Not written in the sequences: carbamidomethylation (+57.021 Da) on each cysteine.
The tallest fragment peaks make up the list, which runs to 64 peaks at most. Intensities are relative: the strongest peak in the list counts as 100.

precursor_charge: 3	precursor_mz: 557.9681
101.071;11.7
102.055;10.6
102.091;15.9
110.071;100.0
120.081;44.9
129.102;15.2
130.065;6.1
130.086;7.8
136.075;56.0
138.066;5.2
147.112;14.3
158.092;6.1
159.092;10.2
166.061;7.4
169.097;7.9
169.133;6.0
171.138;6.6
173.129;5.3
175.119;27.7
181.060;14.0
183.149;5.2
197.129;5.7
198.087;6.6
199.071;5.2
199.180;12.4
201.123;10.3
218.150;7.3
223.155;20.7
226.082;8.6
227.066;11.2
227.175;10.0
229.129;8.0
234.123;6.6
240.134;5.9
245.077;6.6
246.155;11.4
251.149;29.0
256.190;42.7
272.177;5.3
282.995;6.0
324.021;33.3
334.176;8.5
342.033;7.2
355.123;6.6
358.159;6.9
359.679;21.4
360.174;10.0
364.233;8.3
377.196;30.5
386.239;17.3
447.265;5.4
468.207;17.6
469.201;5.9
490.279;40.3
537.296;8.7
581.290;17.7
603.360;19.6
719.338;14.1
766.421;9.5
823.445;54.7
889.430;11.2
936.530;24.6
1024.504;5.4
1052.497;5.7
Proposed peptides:
1. QDEIIHIGYLLMAR (99%)
Elemental formula: C75H122N20O21S; Theoretical neutral mass: 1670.8814 Da; Precursor error: +0.6 ppm; Intensity explained: 65%; Bond coverage: 9 of 13; Order not shown by the fragments: Q1-I5
Assignments:
mz,ion
175.119,y1+
246.155,y2+
377.196,y3+
490.279,y4+
603.360,y5+
766.421,y6+
823.445,y7+
936.530,y8+
537.296,y9++
158.092,y1-NH3+
229.129,y2-NH3+
360.174,y3-NH3+
226.082,b2-H2O+
227.066,b2-NH3+
355.123,b3-H2O+
468.207,b4-H2O+
581.290,b5-H2O+
719.338,b6-NH3+
359.679,b6-H2O++
889.430,b8-NH3+
1052.497,b9-NH3+
101.071,a1+
199.180,int II-CO
223.155,int IH-CO
227.175,int II
245.077,int DE
251.149,int IH
334.176,int IGY
358.159,int DEI
364.233,int IIH
102.055,Imm-E
110.071,Imm-H
136.075,Imm-Y

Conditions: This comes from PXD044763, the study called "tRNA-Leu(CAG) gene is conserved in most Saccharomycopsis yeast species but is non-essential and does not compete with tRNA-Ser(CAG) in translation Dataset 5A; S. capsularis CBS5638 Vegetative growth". The sample comes from Saccharomycopsis capsularis. Conditions of this sample: strain: CBS5638; material: cells; time: 3 days (vegetative growth); medium: YPD agar. The enzyme used for digestion was trypsin. MS instrument: Q Exactive | fragmentation: HCD.